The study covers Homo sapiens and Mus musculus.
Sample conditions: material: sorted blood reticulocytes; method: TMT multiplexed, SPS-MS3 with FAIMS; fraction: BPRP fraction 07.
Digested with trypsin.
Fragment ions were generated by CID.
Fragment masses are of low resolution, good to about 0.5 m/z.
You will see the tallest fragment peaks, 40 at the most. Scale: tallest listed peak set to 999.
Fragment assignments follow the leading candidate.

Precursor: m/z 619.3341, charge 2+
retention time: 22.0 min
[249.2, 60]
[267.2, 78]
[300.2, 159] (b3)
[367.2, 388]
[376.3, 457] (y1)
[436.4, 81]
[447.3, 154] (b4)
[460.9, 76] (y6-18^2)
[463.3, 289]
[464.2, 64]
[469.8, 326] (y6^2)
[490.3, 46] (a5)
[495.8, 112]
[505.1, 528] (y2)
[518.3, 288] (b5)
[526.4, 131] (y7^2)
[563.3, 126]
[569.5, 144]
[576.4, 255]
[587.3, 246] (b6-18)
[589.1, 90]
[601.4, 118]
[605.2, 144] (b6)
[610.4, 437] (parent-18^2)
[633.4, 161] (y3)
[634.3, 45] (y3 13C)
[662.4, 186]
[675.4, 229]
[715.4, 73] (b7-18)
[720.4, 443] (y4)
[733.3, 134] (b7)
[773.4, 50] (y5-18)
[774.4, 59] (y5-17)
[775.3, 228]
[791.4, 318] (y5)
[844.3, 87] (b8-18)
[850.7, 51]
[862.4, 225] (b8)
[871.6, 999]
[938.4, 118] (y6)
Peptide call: DALFASQEK(tmt)
Confidence: firm
Molecular formula: C52[13C]4H89N12[15N]O18
Theoretical neutral mass: 1236.6553 Da
Explained intensity: 57%
Backbone bonds with an ion: 7 of 8
Observed mass: 1236.654 Da